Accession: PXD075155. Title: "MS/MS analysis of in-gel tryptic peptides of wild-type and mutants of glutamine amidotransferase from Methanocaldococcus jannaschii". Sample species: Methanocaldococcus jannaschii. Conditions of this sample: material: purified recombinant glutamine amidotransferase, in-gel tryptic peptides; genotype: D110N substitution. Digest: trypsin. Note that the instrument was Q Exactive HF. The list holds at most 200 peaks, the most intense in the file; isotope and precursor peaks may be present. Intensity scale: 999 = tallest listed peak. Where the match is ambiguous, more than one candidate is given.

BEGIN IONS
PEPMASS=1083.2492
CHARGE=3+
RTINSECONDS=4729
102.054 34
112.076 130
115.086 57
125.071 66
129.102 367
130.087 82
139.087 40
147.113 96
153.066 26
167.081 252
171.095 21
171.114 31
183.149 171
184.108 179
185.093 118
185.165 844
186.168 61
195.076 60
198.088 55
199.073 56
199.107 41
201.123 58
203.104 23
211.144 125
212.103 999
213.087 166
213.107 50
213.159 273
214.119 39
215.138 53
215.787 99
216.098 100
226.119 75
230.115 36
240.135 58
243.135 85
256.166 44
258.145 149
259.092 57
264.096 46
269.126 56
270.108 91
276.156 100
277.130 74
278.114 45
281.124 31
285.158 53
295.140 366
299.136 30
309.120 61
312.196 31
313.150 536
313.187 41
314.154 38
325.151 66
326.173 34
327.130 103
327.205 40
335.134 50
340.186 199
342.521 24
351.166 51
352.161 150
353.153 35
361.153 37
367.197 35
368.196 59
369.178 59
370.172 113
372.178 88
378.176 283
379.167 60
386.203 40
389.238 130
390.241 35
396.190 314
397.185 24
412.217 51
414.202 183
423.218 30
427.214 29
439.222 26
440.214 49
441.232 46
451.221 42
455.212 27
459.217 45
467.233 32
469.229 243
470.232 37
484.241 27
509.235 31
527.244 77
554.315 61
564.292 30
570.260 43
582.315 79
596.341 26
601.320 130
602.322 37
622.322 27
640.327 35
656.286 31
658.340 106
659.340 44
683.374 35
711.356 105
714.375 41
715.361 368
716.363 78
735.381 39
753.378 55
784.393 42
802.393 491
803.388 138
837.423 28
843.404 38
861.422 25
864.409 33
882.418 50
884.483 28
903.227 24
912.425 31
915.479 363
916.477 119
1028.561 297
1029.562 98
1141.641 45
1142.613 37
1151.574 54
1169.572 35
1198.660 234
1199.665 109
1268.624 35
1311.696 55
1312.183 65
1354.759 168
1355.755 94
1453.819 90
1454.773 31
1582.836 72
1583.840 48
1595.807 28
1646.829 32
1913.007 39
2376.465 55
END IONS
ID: IVPNTTPLEEIESNKEVK[Formyl]GIILSGGPDIEK (probable, 90%)
Mods: formylation on K18; Chemical formula: C143H239N35O50; Theoretical neutral mass: 3246.7235 Da; Precursor error: +0.7 ppm; Intensity explained: 59%; Cleavages seen: 15 of 29; From protein: GMP synthase [glutamine-hydrolyzing] subunit A (guaAA, Q58970); Location: 28-57; Species: Methanocaldococcus jannaschii; Precursor neutral mass: 3246.726 Da; Order not shown by the fragments: I1-V2, P3-T6, P7-E16, P26-D27
Peak annotations: 212.103 [internal GGP], 185.165 [a2+], 313.150 [internal PNT], 802.393 [y8+], 715.361 [y7+], 129.102 [y1-H2O+], 295.140 [internal PNT-H2O], 915.479 [y9+], 1028.561 [y10+], 213.159 [b2+], 469.229 [internal PLEE], 1198.660 [y12+], 340.186 [internal PLE], 1354.759 [y13+], 258.145 [y2-H2O+], 389.238 [y3+], 601.320 [y5+], 916.477 [y9+ 13C], 1199.665 [y12+ 13C], 658.340 [y6+], 711.356 [internal PLEEIE], 327.130 [internal GGPD], 276.156 [y2+], 1029.562 [y10+ 13C], 147.113 [y1+], 1355.755 [y13+ 13C], 270.108 [internal GPD], 1453.819 [y14+], 372.178 [internal LEE], 130.087 [y1-NH3+], 582.315 [internal PLEEI], 716.363 [y7+ 13C], 186.168 [a2+ 13C], 1311.696 [y24++], 412.217 [internal VPNT], 213.107 [internal GGP 13C], 441.232 [internal TPLE], 459.217 [internal ESNK], 1141.641 [y11+], 659.340 [y6+ 13C], 784.393 [y8-H2O+], 313.187 [internal VK[Formyl]G], 327.205 [internal K[Formyl]GI], 314.154 [internal PNT 13C], 470.232 [internal PLEE 13C], 602.322 [y5+ 13C], 640.327 [y6-H2O+], 390.241 [y3+ 13C], 326.173 [internal PDI], 102.054 [imm E], 299.136 [internal SGGP], 455.212 [internal PDIE]